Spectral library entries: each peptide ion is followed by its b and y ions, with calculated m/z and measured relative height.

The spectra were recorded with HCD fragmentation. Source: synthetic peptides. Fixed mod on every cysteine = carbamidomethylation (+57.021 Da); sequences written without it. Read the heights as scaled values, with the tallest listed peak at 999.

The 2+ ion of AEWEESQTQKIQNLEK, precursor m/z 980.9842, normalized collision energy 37
147.113  727 y(1)
201.087  999 b(2)
276.155  662 y(2)
387.166  905 b(3)
389.239  528 y(3)
503.282  903 y(4)
516.209  720 b(4)
631.341  864 y(5)
645.251  340 b(5)
658.862  98 y(11)²⁺
723.383  67 y(12)²⁺
732.284  201 b(6)
744.425  832 y(6)
787.905  82 y(13)²⁺
872.520  677 y(7)
880.944  118 y(14)²⁺
961.390  127 b(8)
1000.579  261 y(8)
1101.626  626 y(9)
1229.685  70 y(10)
1316.717  442 y(11)
1330.627  193 b(11)
1445.759  301 y(12)
1574.802  114 y(13)

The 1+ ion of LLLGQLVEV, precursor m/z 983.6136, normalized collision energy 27
227.175  135 b(2)
247.129  34 y(2)
340.259  157 b(3)
346.197  35 y(3)
397.281  62 b(4)
459.281  39 y(4)
525.340  788 b(5)
587.340  68 y(5)
638.424  999 b(6)
644.361  88 y(6)
737.492  859 b(7)
757.445  173 y(7)
866.535  490 b(8)
870.529  21 y(8)

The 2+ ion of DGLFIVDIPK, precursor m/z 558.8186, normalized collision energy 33
147.113  156 y(1)
173.056  169 b(2)
244.166  999 y(2)
286.140  579 b(3)
357.250  92 y(3)
433.208  126 b(4)
472.277  159 y(4)
571.345  491 y(5)
684.429  653 y(6)
831.497  688 y(7)